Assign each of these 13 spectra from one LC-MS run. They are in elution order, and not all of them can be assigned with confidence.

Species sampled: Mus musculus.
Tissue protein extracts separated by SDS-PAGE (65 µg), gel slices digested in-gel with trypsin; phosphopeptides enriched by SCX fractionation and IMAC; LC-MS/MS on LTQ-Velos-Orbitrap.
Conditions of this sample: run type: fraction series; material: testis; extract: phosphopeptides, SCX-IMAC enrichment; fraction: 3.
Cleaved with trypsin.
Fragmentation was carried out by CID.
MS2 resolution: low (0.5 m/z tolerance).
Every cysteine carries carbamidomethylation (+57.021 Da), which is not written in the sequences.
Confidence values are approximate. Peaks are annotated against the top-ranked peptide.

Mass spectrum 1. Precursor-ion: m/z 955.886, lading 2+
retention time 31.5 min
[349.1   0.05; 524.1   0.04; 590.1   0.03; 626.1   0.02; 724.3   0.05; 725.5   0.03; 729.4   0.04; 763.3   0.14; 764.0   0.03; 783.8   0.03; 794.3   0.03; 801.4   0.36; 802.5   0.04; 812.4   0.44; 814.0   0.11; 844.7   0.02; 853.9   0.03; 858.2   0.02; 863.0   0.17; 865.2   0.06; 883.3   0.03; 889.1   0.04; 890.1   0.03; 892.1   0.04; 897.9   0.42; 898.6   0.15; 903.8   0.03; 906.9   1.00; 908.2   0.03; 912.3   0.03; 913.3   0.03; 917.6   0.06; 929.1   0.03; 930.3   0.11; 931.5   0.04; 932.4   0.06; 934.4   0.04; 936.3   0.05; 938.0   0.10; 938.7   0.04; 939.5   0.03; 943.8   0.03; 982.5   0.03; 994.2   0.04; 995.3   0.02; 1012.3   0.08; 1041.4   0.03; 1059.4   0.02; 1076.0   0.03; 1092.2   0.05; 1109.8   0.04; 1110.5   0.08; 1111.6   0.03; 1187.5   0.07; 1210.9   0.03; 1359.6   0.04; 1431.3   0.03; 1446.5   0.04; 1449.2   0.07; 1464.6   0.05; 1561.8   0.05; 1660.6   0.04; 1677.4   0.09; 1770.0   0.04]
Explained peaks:
  349.1 y3 +DSK
  590.1 y6 +GAL
  801.4 y8 +PN
  930.3 y9 +E
  1187.5 y11 +EQ
  1359.6 y13 +GD
  812.4 y15++ +PS(ph)
  863.0 y16++ +T
  724.3 b7
  1110.5 b10 +EQE
  1677.4 b16
  912.3 y9-H2O
  1041.4 y10-NH3
  763.3 y15-H3PO4++
  814.0 y16-H3PO4++
  626.1 b7-H3PO4
  883.3 b9-H3PO4
  1012.3 b10-H3PO4
  1092.2 b10-H2O
  1431.3 b14-H2O
  1464.6 b15-H3PO4
  1660.6 b16-NH3
  524.1 a5
  906.9 precursor-H3PO4++
  802.5 y8 iso1
  1111.6 b10 iso1
Top candidate: ADTPS(ph)GDEQEPNGALDSK
Confidence in the match: 98%
Calculated mass: 1909.7579 Da

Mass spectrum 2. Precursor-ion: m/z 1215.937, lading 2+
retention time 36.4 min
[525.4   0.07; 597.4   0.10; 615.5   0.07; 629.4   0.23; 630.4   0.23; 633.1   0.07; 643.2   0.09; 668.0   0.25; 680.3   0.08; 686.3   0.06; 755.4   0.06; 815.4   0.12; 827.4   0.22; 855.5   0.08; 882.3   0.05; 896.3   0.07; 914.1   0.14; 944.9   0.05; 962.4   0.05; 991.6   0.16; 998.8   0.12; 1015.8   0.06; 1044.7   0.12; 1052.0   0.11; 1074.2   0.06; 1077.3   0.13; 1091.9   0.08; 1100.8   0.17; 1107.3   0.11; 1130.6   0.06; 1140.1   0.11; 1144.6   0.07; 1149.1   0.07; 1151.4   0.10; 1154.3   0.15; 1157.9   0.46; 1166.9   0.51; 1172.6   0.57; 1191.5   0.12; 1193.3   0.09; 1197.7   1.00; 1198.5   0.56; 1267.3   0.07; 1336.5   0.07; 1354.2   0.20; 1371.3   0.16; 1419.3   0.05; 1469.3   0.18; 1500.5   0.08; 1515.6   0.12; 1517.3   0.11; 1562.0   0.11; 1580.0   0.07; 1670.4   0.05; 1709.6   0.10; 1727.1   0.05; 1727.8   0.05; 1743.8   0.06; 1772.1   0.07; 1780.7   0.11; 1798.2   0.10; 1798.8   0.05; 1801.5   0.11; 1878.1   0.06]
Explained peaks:
  827.4 y7
  914.1 y8 +S
  1267.3 y11 +GT(ph)D
  1354.2 y12 +S
  1469.3 y13 +D
  1100.8 y19++
  1151.4 y20++ +T
  633.1 b5
  962.4 b8 +AEE
  1077.3 b9 +D
  1517.3 b13
  680.3 y6-H2O
  896.3 y8-H2O
  1371.3 y13-H3PO4
  1500.5 y14-H3PO4
  1709.6 y15-H2O
  1801.5 y17-H3PO4
  998.8 y18-H2O++
  1052.0 y19-H3PO4++
  1091.9 y19-H2O++
  1419.3 b13-H3PO4
  815.4 y15-H3PO4++ or b7-H2O
  1193.3 a11 or y10-NH3
  1166.9 precursor-H3PO4++
Top candidate: ETWDTAEEDSGT(ph)DSEYDESGK
Confidence in the match: 35%
Could also be: ETWDTAEEDS(ph)GTDSEYDESGK (35%); ETWDTAEEDSGTDS(ph)EYDESGK (20%)

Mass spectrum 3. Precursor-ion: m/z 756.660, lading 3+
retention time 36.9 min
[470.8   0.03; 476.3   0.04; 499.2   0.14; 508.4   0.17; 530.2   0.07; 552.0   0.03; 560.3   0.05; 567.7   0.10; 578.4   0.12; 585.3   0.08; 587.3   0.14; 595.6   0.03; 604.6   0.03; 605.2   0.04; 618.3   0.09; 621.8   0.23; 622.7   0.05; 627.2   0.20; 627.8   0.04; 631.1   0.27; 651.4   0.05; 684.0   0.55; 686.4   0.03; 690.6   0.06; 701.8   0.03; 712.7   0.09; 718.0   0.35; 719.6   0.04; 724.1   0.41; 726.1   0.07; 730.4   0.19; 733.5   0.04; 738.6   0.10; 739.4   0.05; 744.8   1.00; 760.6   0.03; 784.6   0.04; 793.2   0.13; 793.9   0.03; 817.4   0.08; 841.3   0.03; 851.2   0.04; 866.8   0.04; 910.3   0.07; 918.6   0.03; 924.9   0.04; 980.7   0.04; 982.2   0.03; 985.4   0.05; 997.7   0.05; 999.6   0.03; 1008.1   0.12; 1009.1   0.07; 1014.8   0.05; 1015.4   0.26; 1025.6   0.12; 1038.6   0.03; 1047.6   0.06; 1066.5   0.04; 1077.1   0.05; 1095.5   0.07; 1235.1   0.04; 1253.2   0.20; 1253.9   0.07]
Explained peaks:
  730.4 y6
  817.4 y7 +S
  1015.4 y9 +PT
  508.4 y9++
  587.3 y11++ +GT
  631.1 y12++ +S
  744.8 y14++ +DI
  793.2 y15++ +P
  1095.5 b10
  621.8 y12-H2O++
  1025.6 y19-H2O++
  585.3 b6-H3PO4
  499.2 b10-H3PO4++
  567.7 b11-H2O++
  618.3 b12-H2O++
  578.4 b12-H3PO4++ or y11-H2O++
  627.2 b12++ or b13-H3PO4++
  724.1 precursor-H3PO4+++
Top candidate: SLSNS(ph)NPDISGTPTSPDDEVR
Confidence in the match: 45%
Could also be: SLS(ph)NSNPDISGTPTSPDDEVR (30%); S(ph)LSNSNPDISGTPTSPDDEVR (20%)

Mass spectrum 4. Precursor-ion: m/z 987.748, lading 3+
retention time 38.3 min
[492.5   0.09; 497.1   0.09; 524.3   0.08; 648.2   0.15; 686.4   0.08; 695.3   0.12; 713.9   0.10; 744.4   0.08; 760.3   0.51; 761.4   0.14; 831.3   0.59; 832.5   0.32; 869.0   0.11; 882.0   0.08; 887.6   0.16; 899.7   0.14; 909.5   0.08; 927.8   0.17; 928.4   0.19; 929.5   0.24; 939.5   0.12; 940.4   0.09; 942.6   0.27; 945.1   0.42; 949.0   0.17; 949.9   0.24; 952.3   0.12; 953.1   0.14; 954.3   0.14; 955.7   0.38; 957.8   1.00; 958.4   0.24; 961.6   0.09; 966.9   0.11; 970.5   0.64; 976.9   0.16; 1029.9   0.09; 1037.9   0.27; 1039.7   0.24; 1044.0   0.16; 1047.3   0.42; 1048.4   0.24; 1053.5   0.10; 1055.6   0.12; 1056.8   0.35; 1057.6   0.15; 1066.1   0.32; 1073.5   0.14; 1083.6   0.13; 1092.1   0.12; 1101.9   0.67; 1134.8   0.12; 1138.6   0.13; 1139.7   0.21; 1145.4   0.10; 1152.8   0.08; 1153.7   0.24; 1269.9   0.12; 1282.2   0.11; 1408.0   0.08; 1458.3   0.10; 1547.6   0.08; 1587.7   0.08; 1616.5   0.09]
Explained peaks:
  760.3 y7
  831.3 y8 +A
  1047.3 y10 +SE
  524.3 y10++
  945.1 y17++
  1037.9 y19++ +SV
  1152.8 y21++ +TE
  1073.5 b11
  957.8 b18++
  1066.1 b20++ +SE
  1408.0 b27++
  1053.5 y20-H3PO4++
  949.0 b18-H2O++
  952.3 b19-H3PO4++
  1056.8 b20-H2O++
  761.4 y7 iso1
  832.5 y8 iso1
  1048.4 y10 iso1
Top candidate: ATNLAGETESVS(ph)DCADNVSEAPATSEQK
Confidence in the match: 85%
Could also be: other (15%)
Calculated mass: 2960.2230 Da

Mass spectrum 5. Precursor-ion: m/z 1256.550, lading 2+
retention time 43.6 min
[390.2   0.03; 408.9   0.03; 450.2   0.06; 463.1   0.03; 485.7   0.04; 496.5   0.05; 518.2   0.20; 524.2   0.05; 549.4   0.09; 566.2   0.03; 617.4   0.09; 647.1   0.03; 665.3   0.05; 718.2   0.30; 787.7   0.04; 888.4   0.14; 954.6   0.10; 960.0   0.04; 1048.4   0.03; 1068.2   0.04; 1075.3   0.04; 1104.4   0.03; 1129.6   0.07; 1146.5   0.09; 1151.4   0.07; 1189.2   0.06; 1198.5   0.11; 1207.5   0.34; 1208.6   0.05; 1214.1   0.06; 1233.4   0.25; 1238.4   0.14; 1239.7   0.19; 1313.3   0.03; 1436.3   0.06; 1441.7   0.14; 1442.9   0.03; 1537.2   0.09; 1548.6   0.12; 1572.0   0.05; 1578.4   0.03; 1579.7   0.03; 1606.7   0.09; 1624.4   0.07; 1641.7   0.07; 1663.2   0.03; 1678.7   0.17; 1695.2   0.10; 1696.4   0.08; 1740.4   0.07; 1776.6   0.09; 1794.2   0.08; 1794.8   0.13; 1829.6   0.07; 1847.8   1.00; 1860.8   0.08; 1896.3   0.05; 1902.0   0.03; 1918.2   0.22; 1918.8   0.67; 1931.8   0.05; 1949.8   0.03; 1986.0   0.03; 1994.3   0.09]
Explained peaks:
  390.2 y3 +NEK
  518.2 y5 +AG
  718.2 y7 +TV
  888.4 y9 +AV
  1104.4 y11 +SE
  1233.4 y12 +E
  1548.6 y15 +VTD
  1847.8 y18 +PSD
  1918.8 y19 +A
  960.0 y19++
  1129.6 y22++ +PEI
  665.3 b6
  1624.4 b15
  1794.8 b17 +AV
  463.1 b4-H2O
  647.1 b6-H2O
  1146.5 b11-H2O
  1606.7 b15-H2O
  1776.6 b17-H2O
  566.2 a5
  617.4 y6 or y12++
  1207.5 precursor-H3PO4++
Top candidate: SS(ph)PEIAPSDVTDESEAVTVAGNEK
Confidence in the match: 80%
Could also be: S(ph)SPEIAPSDVTDESEAVTVAGNEK (10%)

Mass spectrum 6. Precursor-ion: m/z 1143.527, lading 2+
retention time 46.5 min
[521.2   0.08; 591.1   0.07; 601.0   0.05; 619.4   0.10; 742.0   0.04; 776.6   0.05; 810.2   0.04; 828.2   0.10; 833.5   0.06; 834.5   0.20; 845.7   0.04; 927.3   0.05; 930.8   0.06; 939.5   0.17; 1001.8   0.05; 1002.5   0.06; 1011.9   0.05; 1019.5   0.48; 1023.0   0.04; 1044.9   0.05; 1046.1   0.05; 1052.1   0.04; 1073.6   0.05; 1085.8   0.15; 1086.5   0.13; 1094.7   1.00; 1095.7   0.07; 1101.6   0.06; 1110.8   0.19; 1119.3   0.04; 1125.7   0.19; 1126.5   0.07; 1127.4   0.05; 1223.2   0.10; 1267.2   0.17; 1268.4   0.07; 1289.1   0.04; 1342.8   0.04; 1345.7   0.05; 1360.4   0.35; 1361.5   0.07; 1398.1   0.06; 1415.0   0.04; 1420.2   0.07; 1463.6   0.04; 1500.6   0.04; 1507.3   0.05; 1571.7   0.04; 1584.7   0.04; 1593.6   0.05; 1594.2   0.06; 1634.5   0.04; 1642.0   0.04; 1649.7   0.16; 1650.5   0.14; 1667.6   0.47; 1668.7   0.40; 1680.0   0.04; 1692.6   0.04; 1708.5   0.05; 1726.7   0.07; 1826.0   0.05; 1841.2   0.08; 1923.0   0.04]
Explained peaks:
  833.5 y8
  1019.5 y10 +GE
  1360.4 y13 +PED
  1667.6 y16 +PPL
  834.5 y16++
  939.5 y18++ +PL
  1023.0 y19++ +S(ph)
  619.4 b6
  1267.2 b12
  1649.7 y16-H2O
  521.2 b6-H3PO4
  601.0 b6-H2O
  828.2 b9-H3PO4
  1708.5 b17-H2O
  591.1 a6
  1094.7 precursor-H3PO4++
  1361.5 y13 iso1
  1650.5 y16-H2O iso1
  1668.7 y16 iso1
Top candidate: SPGS(ph)PLPPLPEDGEGSEVINSK
Confidence in the match: 80%
Could also be: S(ph)PGSPLPPLPEDGEGSEVINSK (10%)

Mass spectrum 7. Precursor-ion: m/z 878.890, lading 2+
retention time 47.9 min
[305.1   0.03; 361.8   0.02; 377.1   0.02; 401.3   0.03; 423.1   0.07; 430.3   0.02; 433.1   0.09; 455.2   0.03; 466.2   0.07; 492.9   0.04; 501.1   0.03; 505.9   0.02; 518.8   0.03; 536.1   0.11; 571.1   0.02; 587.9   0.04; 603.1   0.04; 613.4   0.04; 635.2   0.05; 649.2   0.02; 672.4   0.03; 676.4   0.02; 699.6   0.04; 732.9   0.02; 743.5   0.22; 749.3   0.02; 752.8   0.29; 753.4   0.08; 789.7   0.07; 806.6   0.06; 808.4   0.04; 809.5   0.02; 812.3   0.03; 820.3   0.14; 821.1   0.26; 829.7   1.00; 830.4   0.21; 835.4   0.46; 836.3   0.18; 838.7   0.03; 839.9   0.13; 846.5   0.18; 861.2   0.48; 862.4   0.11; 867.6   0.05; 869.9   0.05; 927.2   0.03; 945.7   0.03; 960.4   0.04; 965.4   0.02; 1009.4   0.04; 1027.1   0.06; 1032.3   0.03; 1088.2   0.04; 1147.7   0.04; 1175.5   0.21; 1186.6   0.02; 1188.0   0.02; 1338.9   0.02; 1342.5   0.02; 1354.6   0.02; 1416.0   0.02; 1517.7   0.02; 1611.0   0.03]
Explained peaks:
  305.1 y3 +TGK
  743.5 y7
  830.4 y8 +S
  1175.5 y11 +SEE
  752.8 y14++ +PTM
  927.2 b8
  401.3 y4-NH3
  536.1 y10-H2O++
  433.1 b4-H2O
  571.1 b6-H3PO4
  1354.6 b13-H3PO4
  423.1 a4
  829.7 precursor-H3PO4++
  869.9 precursor-H2O++
Top candidate: AT(ph)PTMSEESPLDLTGK
Confidence in the match: 90%
Calculated mass: 1755.7638 Da

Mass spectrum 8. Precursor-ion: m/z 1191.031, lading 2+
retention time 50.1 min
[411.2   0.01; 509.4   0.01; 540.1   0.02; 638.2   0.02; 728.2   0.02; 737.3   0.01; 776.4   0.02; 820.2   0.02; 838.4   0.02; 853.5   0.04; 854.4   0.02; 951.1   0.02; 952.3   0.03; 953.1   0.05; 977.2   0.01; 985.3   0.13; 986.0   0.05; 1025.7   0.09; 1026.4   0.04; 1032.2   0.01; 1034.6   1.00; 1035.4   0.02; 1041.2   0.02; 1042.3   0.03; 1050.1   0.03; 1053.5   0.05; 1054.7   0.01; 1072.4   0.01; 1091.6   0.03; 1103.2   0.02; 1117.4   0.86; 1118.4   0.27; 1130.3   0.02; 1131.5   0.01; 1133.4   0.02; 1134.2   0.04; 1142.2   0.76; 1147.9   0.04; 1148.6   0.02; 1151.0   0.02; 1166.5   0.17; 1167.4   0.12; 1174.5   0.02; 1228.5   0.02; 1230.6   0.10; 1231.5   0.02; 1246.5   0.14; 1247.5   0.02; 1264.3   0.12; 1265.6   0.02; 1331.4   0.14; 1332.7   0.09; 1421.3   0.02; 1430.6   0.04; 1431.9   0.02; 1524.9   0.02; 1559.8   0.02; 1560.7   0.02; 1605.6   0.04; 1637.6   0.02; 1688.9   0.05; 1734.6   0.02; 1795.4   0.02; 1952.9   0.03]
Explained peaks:
  776.4 y7
  1117.4 y10 +PED
  1230.6 y11 +L
  1331.4 y12 +T
  1430.6 y13 +V
  1688.9 y15 +EE
  1034.6 y18++ +PS(ph)D
  1050.1 b9
  1264.3 b11 +TL
  1605.6 b14 +PED
  1734.6 b15 +E
  1952.9 y17-H2O
  985.3 y18-H3PO4++
  853.5 b8-H3PO4
  952.3 b9-H3PO4
  1053.5 b10-H3PO4
  1166.5 b11-H3PO4
  1246.5 b11-H2O
  1025.7 y18-H2O++ or y18-NH3++
  1142.2 precursor-H3PO4++
  854.4 b8-H3PO4 iso1
  1054.7 b10-H3PO4 iso1
  1118.4 y10 iso1
  1167.4 b11-H3PO4 iso1
  1231.5 y11 iso1
  1247.5 b11-H2O iso1
Top candidate: SLIPS(ph)DEEVTLPEDEESGQAR
Confidence in the match: 99%
Calculated mass: 2380.0319 Da

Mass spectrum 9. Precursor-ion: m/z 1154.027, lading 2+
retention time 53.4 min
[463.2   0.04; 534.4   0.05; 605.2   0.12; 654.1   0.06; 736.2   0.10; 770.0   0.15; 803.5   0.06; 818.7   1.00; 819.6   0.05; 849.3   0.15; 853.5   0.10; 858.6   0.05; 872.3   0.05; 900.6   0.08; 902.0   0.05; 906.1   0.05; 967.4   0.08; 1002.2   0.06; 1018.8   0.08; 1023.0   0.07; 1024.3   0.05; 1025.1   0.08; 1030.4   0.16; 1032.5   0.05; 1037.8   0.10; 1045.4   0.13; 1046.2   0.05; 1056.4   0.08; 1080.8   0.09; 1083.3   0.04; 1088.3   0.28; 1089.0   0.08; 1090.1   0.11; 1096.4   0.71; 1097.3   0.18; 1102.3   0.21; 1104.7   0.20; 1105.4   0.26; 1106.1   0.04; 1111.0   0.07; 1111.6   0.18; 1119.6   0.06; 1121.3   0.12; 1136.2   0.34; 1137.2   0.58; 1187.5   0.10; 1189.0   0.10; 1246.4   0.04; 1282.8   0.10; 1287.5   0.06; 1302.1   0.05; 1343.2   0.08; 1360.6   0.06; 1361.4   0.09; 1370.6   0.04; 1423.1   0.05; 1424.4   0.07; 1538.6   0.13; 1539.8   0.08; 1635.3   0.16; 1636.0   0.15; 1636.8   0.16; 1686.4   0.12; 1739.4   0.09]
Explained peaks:
  605.2 y5
  736.2 y6 +M
  849.3 y7 +I
  1045.4 y9 +PV
  1102.3 y10 +G
  1287.5 y12 +NA
  1538.6 y15 +PPG
  770.0 y15++
  818.7 y16++ +P
  902.0 y17++ +S(ph)
  967.4 y18++ +M
  1024.3 y19++ +N
  1090.1 y20++ +M
  654.1 b5-H2O
  1002.2 b9-H2O
  1360.6 b14-H3PO4
  1105.4 precursor-H3PO4++
  1046.2 y9 iso1
  1539.8 y15 iso1
Top candidate: QMNMS(ph)PPPGNAGPVIMSLEEK
Confidence in the match: 99%
Calculated mass: 2306.0146 Da

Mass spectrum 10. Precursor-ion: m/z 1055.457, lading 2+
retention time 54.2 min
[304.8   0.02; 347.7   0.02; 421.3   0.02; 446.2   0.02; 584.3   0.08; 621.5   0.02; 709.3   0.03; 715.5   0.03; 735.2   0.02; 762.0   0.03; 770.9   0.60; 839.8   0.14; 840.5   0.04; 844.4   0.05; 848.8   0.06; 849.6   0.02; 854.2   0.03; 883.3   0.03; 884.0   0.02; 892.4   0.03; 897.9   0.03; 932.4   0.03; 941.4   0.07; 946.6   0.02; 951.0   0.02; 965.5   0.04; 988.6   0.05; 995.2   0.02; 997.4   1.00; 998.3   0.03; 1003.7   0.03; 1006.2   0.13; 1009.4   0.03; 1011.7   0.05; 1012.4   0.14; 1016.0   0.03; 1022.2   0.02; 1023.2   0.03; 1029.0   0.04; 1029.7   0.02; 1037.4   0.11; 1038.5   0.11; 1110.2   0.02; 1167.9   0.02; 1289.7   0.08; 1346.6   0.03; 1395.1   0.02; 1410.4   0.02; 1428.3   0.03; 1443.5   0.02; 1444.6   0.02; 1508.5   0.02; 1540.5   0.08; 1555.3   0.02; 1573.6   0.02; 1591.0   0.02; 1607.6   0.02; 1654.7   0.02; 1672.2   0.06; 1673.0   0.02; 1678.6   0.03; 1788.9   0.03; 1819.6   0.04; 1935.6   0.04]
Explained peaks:
  421.3 y3 +VFR
  584.3 y4 +Y
  715.5 y5 +M
  844.4 y6 +E
  1289.7 y10
  1346.6 y11 +G
  1443.5 y12 +P
  1540.5 y13 +P
  770.9 y13++
  897.9 y15++ +SS(ph)
  941.4 y16++ +S
  997.4 y17++ +L
  1788.9 b16
  1935.6 b17 +F
  1012.4 y8-NH3
  762.0 y13-H2O++
  848.8 y15-H3PO4++
  892.4 y16-H3PO4++
  932.4 y16-H2O++
  1508.5 b14-H2O
  1006.2 precursor-H3PO4++
  1444.6 y12 iso1
Top candidate: DLSSS(ph)PPGPYGQEMYVFR
Confidence in the match: 90%
Could also be: DLSS(ph)SPPGPYGQEMYVFR (5%)
Calculated mass: 2108.8915 Da

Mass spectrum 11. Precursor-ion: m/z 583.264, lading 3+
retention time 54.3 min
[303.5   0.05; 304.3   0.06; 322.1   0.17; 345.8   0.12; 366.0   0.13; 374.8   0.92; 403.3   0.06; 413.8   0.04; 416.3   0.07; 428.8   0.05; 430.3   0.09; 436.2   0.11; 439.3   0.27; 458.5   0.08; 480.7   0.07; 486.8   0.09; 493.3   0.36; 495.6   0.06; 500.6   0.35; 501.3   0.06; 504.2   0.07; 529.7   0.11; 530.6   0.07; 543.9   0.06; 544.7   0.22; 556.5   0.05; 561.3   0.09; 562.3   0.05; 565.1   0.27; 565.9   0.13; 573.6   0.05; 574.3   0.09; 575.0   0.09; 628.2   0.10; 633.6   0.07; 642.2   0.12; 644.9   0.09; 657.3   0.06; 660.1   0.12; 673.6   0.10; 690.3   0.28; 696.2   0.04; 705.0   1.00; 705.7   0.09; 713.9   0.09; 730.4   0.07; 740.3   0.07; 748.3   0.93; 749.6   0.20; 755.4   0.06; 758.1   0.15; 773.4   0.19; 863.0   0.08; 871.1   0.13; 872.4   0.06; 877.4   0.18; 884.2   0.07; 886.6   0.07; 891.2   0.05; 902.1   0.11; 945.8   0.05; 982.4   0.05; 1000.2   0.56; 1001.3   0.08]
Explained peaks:
  504.2 y4
  748.3 y6 +PF
  374.8 y6++
  877.4 y7 +E
  439.3 y7++
  495.6 y8++ +L
  758.1 b7
  871.1 b8 +L
  436.2 b8++
  1000.2 b9 +E
  500.6 b9++
  730.4 y6-H2O
  660.1 b7-H3PO4
  573.6 b11-H3PO4++
  713.9 b13-H2O++
  673.6 b12++ or b13-H3PO4++
  1001.3 b9 iso1
Top candidate: S(ph)SSTSDILEPFTVER
Confidence in the match: 30%
Could also be: SSS(ph)TSDILEPFTVER (25%); SS(ph)STSDILEPFTVER (20%); SSSTS(ph)DILEPFTVER (15%)

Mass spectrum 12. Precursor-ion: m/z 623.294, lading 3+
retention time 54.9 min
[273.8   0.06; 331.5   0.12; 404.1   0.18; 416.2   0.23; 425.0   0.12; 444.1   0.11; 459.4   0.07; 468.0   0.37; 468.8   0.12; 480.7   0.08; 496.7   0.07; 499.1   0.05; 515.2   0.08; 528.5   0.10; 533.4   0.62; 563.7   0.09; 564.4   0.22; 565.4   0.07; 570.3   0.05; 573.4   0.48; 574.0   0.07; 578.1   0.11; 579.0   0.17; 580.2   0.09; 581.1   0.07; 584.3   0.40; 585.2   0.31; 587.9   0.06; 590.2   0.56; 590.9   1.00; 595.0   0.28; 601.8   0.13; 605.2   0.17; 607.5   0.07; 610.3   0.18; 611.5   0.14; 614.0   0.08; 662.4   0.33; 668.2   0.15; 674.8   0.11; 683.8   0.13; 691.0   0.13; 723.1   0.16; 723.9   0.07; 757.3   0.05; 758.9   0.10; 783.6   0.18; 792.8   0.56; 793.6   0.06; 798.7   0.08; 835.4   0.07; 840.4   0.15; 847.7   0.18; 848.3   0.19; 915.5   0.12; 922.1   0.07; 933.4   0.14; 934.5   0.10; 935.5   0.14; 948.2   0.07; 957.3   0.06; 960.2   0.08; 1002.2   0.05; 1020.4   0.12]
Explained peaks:
  404.1 y3 +TQR
  533.4 y4 +E
  662.4 y5 +E
  848.3 y6 +W
  935.5 y7 +S
  468.0 y7++
  573.4 y9++ +PL
  792.8 y13++
  499.1 b5
  723.1 b7 +GS(ph)
  933.4 b9 +PL
  1020.4 b10 +S
  668.2 b12++ +WE
  847.7 b15++ +ETQ
  515.2 y4-H2O
  835.4 b9-H3PO4
  683.8 b13-H3PO4++
  590.9 precursor-H3PO4+++
  934.5 b9 iso1
Top candidate: GLLSQGS(ph)PLSWEETQR
Confidence in the match: 80%
Could also be: GLLS(ph)QGSPLSWEETQR (20%)

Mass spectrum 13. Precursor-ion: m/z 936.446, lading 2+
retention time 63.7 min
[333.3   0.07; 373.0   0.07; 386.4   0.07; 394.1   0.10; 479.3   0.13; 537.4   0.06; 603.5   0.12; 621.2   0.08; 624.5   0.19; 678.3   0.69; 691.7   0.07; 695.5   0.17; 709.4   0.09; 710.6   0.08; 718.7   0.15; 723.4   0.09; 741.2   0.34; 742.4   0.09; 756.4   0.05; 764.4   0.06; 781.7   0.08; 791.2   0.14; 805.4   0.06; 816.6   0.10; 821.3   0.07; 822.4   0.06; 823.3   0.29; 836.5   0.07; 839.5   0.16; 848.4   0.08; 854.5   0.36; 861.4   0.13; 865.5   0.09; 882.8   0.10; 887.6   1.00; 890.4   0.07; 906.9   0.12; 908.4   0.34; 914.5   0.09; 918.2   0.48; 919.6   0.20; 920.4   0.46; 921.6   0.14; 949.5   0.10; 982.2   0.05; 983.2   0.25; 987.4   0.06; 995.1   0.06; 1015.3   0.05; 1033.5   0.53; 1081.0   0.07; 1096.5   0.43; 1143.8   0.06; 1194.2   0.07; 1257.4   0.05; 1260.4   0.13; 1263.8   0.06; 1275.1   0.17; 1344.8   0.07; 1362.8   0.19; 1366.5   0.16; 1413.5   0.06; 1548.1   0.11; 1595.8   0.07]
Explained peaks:
  621.2 y5
  678.3 y6 +G
  791.2 y7 +L
  920.4 y8 +E
  1033.5 y9 +L
  1362.8 y12 +SEL
  865.5 y15++ +LS(ph)S
  839.5 b8
  1366.5 b13
  1344.8 y12-H2O
  816.6 y15-H3PO4++
  741.2 b8-H3PO4
  821.3 b8-H2O
  854.5 b9-H3PO4
  1096.5 b11-H3PO4
  887.6 precursor-H3PO4++
  742.4 b8-H3PO4 iso1
  921.6 y8 iso1
Top candidate: AALS(ph)SSELLELGDSLMR
Confidence in the match: 50%
Could also be: AALSS(ph)SELLELGDSLMR (35%); AALSSS(ph)ELLELGDSLMR (15%)